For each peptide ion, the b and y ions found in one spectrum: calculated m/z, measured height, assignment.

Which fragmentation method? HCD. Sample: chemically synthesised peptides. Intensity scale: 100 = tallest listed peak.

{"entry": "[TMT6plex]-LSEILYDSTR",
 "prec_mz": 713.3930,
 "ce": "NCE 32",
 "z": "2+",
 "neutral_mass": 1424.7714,
 "peak_list": [[175.1190,28,"y1"],[276.1666,5,"y2"],[343.2543,33,"b1"],[363.1987,100,"y3"],[430.2863,9,"b2"],[478.2256,5,"y4"],[559.3289,33,"b3"],[641.2889,6,"y5"],[672.4130,37,"b4"],[754.3730,10,"y6"],[785.4970,39,"b5"],[867.4570,15,"y7"],[948.5604,12,"b6"],[996.4996,6,"y8"],[1063.5873,53,"b7"],[1083.5317,32,"y9"],[1150.6193,6,"b8"],[1251.6670,7,"b9"]]}

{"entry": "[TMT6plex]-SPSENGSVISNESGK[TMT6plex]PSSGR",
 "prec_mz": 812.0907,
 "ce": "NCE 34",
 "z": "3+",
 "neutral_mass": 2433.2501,
 "peak_list": [[175.1190,12,"y1"],[317.2022,86,"b1"],[319.1725,7,"y3"],[459.2719,8,"y7++"],[501.2870,9,"b3"],[502.7880,47,"y8++"],[503.2572,51,"y5"],[567.3093,7,"y9++"],[624.3307,8,"y10++"],[630.3297,20,"b4"],[667.8467,24,"y11++"],[724.3887,21,"y12++"],[744.3726,8,"b5"],[773.9230,12,"y13++"],[801.3940,10,"b6"],[817.4390,10,"y14++"],[845.9497,18,"y15++"],[888.4260,39,"b7"],[902.9712,24,"y16++"],[917.5366,14,"y7"],[966.5074,32,"b15++"],[967.4925,16,"y17++"],[987.4944,48,"b8"],[1004.5686,19,"y8"],[1011.0085,12,"y18++"],[1059.5349,100,"y19++"],[1100.5785,16,"b9"],[1130.5765,24,"b19++"],[1133.6112,8,"y9"],[1247.6542,10,"y10"],[1334.6862,33,"y11"],[1447.7703,10,"y12"]]}

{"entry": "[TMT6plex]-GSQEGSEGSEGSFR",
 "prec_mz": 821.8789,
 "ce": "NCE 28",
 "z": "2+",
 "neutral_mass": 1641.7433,
 "peak_list": [[175.1190,40,"y1"],[287.1917,19,"b1"],[322.1874,8,"y2"],[374.2237,17,"b2"],[409.2194,7,"y3"],[466.2408,100,"y4"],[502.2823,27,"b3"],[595.2834,7,"y5"],[631.3249,69,"b4"],[688.3463,10,"b5"],[739.3369,70,"y7"],[775.3784,15,"b6"],[868.3795,10,"y8"],[904.4210,64,"b7"],[955.4116,5,"y9"],[961.4424,13,"b8"],[1012.4330,56,"y10"],[1048.4745,14,"b9"],[1141.4756,15,"y11"],[1177.5171,58,"b10"],[1234.5385,11,"b11"],[1269.5342,7,"y12"],[1321.5706,18,"b12"],[1356.5663,10,"y13"],[1468.6389,12,"b13"]]}

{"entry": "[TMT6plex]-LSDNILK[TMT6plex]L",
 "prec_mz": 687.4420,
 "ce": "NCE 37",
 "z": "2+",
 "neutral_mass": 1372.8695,
 "peak_list": [[343.2543,73,"b1"],[430.2863,13,"b2"],[489.3598,57,"y2"],[545.3132,100,"b3"],[602.4438,50,"y3"],[621.8947,80,"b7++"],[659.3562,50,"b4"],[715.5280,17,"y4"],[772.4402,50,"b5"],[829.5709,60,"y5"],[885.5243,43,"b6"],[944.5978,13,"y6"],[1031.6299,60,"y7"]]}

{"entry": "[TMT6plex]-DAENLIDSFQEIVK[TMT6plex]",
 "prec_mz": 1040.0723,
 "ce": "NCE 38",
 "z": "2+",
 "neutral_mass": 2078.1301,
 "peak_list": [[345.1971,49,"b1"],[376.2757,100,"y1"],[416.2343,24,"b2"],[475.3441,57,"y2"],[545.2769,42,"b3"],[588.4282,31,"y3"],[659.3198,67,"b4"],[717.4708,18,"y4"],[772.4039,60,"b5"],[845.5294,12,"y5"],[885.4879,28,"b6"],[992.5978,7,"y6"],[1000.5148,49,"b7"],[1079.6299,30,"y7"],[1087.5469,13,"b8"],[1194.6567,19,"y8"],[1234.6154,7,"b9"],[1307.7408,10,"y9"],[1362.6738,6,"b10"],[1420.8250,3,"y10"],[1491.7164,13,"b11"],[1534.8678,3,"y11"],[1604.8005,4,"b12"],[1703.8689,2,"b13"],[1734.9475,1,"y13"]]}

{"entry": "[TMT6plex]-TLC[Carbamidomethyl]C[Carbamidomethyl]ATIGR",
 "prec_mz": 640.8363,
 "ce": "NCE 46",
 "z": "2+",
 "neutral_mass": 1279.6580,
 "peak_list": [[175.1190,100,"y1"],[232.1404,21,"y2"],[331.2179,49,"b1"],[345.2245,12,"y3"],[444.3019,33,"b2"],[446.2722,9,"y4"],[517.3093,12,"y5"],[604.3326,41,"b3"],[677.3399,15,"y6"],[764.3632,34,"b4"],[835.4004,27,"b5"],[837.3705,10,"y7"],[936.4481,12,"b6"],[950.4547,12,"y8"]]}